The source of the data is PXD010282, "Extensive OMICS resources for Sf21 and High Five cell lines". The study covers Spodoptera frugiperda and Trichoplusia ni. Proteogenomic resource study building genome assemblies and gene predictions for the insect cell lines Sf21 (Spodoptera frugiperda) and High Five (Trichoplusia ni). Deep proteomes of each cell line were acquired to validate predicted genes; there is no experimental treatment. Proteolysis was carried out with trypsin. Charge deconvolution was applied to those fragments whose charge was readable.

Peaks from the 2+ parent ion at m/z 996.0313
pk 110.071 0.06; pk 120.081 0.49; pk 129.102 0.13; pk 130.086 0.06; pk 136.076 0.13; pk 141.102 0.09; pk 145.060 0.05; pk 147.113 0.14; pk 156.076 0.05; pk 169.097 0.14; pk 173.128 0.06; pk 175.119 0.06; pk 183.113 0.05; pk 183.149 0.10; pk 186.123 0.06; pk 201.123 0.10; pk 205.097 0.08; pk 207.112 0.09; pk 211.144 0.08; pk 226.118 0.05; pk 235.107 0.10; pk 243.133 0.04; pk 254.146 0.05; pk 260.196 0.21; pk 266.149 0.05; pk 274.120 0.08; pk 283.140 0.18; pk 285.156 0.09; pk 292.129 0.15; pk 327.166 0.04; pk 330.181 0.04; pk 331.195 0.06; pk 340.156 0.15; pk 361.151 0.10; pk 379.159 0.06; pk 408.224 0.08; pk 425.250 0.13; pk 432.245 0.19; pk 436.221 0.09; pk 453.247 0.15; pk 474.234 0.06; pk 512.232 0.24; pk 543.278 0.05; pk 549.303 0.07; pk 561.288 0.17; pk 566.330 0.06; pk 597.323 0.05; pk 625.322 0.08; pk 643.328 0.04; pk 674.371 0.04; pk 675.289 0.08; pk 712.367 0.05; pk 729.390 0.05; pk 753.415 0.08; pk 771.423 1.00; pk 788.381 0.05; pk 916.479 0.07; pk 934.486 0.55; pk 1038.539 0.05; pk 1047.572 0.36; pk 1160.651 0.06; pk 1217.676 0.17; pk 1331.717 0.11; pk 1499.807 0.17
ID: LSFGSPANGIIYPLEGDLK (confidence 99%)
Mods: none; Calculated mass: 1990.0411 Da; Intensity explained: 81%; Observed mass: 1990.048 Da; Order not shown by the fragments: L1-S2, F3-S5, P6-A7, G16-D17
Marked peaks: 120.08: immonium F; 129.10: y1-18; 130.09: y1-17; 136.08: immonium Y; 141.10: PA-28 internal; 145.06: GS internal; 147.11: y1; 169.10: PA internal; 173.13: a2; 183.11: b2-18; 183.15: PL-28 internal; 201.12: b2; 205.10: FG internal; 207.11: SF-28 internal; 211.14: PL internal; 235.11: SF internal; 243.13: LE internal; 260.20: y2; 274.12: SFG-18 internal; 283.14: PAN internal; 285.16: NGI internal; 292.13: SFG internal; 330.18: b3-18; 379.16: SFGS internal; 432.25: y4; 453.25: PANGI internal; 474.23: b5-18; 512.23: PLEGD internal; 543.28: y5-18; 561.29: y5; 566.33: PANGII internal; 625.32: PLEGDL internal; 674.37: y6; 753.42: y7-18; 771.42: y7; 916.48: y8-18; 934.49: y8; 1047.57: y9; 1160.65: y10; 1217.68: y11; 1331.72: y12; 1499.81: y14